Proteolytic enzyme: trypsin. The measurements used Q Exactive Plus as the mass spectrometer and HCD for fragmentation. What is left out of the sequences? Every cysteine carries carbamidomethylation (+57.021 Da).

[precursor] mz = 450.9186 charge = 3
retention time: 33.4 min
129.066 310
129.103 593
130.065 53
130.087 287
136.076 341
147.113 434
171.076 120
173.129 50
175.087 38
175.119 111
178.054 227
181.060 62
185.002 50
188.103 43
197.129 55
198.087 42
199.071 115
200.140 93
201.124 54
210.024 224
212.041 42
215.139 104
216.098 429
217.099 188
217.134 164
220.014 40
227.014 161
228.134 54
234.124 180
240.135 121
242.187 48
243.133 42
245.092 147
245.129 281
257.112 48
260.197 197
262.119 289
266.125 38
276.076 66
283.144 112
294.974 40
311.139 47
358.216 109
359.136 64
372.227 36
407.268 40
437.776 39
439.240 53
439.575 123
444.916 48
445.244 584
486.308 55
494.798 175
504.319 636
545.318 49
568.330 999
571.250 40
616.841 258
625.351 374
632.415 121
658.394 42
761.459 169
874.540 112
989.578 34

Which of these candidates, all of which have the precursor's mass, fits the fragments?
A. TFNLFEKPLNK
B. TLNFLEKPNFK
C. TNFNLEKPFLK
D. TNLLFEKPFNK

Option C: TNFNLEKPFLK. b and y ion matches: 3 for A, 3 for B, 12 for C and 4 for D.

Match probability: 0.99
What each peak is:
147.11: y1 +K
260.20: y2 +L
407.27: y3 +F
504.32: y4 +P
632.42: y5 +K
761.46: y6 +E
874.54: y7 +L
437.78: y7 2+
494.80: y8 2+ +N
568.33: y9 2+ +F
625.35: y10 2+ +N
216.10: b2 +TN
129.10: y1-H2O
130.09: y1-NH3
242.19: y2-H2O
486.31: y4-H2O
372.23: y6-H2O 2+
616.84: y10-NH3 2+
198.09: b2-H2O
199.07: b2-NH3
188.10: a2
444.92: p-H2O 3+
445.24: p-NH3 3+
200.14: int. NL-CO
215.14: int. LE-CO
217.13: int. PF-CO
228.13: int. NL
234.12: int. NF-CO
243.13: int. LE
245.13: int. PF
262.12: int. NF
358.22: int. PFL